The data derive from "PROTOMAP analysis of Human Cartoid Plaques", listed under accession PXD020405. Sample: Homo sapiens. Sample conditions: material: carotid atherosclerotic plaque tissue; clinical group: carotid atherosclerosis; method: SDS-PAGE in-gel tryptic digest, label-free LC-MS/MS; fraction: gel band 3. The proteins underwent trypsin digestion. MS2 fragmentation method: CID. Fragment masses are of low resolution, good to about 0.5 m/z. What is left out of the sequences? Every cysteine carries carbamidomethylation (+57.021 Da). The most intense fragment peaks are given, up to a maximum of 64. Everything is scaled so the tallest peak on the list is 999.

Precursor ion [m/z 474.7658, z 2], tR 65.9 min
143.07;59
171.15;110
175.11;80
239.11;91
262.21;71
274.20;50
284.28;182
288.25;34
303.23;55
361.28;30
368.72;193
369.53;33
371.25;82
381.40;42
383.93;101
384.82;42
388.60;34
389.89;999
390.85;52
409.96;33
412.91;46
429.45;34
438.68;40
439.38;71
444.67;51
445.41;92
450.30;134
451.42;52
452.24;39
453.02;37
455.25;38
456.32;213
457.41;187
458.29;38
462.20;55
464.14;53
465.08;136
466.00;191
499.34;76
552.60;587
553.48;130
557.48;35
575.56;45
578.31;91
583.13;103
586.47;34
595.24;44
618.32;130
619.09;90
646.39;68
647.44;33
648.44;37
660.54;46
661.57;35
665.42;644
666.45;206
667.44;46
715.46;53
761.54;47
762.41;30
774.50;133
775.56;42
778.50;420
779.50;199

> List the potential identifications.
  AVISQFQR, 0.99

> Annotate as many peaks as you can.
y6^2 389.89; y5 665.42; y6 778.50; y5+i 666.45; y6+i 779.50; precursor-18^2 466.00; b3 284.28; y3 450.30; b7 774.50; b2 171.15; y4 578.31; b4 371.25; y1 175.11; b5 499.34; b6 646.39; a2 143.07; y2 303.23; y3+i 451.42; y6-17 761.54; b7+i 775.56; y5-17 648.44

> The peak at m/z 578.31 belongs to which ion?
You are looking at y4 at m/z 578.31, which corresponds to the last 4 residues (QFQR), charge 1+.

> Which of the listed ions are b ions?
b2, b3, b4, b5, b6 and b7.

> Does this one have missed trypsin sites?
It has none.

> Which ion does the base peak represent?
mz=389.89; ion=y6^2; description=the last 6 residues (ISQFQR), charge 2+